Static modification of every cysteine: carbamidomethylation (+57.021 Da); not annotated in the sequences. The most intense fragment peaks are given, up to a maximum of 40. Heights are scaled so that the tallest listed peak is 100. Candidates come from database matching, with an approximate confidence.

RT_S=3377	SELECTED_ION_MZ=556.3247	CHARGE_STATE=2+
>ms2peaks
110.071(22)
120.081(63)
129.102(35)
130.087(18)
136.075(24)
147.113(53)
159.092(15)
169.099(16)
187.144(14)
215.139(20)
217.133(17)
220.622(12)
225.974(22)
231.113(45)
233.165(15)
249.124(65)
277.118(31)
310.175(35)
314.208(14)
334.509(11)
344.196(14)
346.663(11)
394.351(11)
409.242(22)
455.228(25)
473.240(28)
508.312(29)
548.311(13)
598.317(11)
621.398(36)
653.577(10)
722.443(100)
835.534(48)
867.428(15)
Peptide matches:
- EFITLVVYK (0.99)
Mods: none
Theoretical neutral mass: 1110.6325 Da
Error: +2.1 ppm
Residues whose order the peaks leave open: E1-F2
Peak annotations:
y6: 722.44
a2: 249.12
F immonium: 120.08
y1: 147.11
y7: 835.53
y5: 621.40
y2: 310.18
y1-H2O: 129.10
b2: 277.12
y4: 508.31
b4-H2O: 473.24
Y immonium: 136.08
y3: 409.24
internal IT: 215.14
y1-NH3: 130.09
internal TLV: 314.21
internal IT-CO: 187.14

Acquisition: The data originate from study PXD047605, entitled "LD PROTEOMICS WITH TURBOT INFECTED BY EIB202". The origin of the sample is Scophthalmus maximus. Conditions of this sample: material: liver lipid droplets; time: 48 hours post-injection; treatment: PBS injection (control). Proteins were proteolysed with trypsin. Fragmentation: HCD; instrument: Q Exactive HF.